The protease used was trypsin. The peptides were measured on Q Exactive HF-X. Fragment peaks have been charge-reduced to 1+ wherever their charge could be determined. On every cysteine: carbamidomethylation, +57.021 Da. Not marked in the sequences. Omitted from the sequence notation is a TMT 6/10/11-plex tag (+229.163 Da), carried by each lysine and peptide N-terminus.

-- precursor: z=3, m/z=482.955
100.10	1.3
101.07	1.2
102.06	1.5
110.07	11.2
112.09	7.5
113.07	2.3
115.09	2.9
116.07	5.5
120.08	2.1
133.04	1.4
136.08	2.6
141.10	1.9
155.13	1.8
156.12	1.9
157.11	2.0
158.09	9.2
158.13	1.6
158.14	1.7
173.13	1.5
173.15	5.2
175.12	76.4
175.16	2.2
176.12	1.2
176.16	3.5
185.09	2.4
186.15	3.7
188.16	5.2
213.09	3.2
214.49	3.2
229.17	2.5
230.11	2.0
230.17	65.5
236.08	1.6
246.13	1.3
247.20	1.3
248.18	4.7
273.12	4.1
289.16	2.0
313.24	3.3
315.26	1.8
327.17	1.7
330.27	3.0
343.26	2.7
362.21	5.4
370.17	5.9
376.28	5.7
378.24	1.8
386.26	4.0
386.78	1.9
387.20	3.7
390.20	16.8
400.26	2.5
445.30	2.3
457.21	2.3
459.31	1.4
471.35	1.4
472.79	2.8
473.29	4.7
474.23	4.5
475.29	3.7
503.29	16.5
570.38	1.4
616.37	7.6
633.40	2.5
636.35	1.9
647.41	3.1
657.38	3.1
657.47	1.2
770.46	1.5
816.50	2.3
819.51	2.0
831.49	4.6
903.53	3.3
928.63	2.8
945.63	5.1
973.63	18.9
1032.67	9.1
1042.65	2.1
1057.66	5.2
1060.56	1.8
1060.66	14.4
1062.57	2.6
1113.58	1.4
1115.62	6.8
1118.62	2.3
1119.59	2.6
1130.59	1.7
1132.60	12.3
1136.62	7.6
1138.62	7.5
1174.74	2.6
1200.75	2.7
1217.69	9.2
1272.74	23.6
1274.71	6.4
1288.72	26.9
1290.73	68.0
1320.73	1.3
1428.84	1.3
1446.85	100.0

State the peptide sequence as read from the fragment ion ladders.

The precursor ion (m/z 482.955, charge 3+) has a neutral mass of 1445.843 Da.

y series read C-terminus first; origin at water plus a proton (19.018):
y1 175.12: +156.10 = R
y3 387.20: +212.08 = a mass that would fit D + P
y4 474.23: +87.03 = S
y5 831.49: +357.26 = K(+229.16)
y7 1057.66: +226.17 = a gap consistent with L/I + L/I
Remainder from the last y ion to MH+: 389.19 = C(+57.02) with the terminal +229.16

The b ions, taken from the N-terminus, build up from a proton (1.007):
b1 390.20: +389.19 = C(+57.02) with the terminal +229.16
b2 503.29: +113.09 = L/I
b3 616.37: +113.08 = L/I
b4 973.63: +357.26 = K(+229.16)
b5 1060.66: +87.03 = S
b7 1272.74: +212.08 = a mass that would fit D + P
From the last b ion to the whole peptide (MH+, less water): 156.10 = R

Sequence with mass gaps: CLLKS{212.08}R. L = Leu or Ile.

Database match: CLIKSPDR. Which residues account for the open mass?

212.08: PD, 212.080 by calculation
Whole peptide: calculated 1445.843 Da, measured 1445.843.

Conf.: very strong
Ion assignments:
112.09  Imm-R-NH3
133.04  Imm-C(cam)
157.11  y_1-H2O
158.09  y_1-NH3
175.12  y_1
230.17  cleaved tag
273.12  y_2-NH3
362.21  a_1
370.17  y_3-NH3
387.20  y_3
390.20  b_1
457.21  y_4-NH3
472.79  y_6 2+
474.23  y_4
475.29  a_2
503.29  b_2
616.37  b_3
657.38  KSPD internal
831.49  y_5
945.63  a_4
973.63  b_4
1032.67  a_5
1042.65  b_5-H2O
1057.66  y_7
1060.66  b_5
1272.74  b_7
1446.85  parent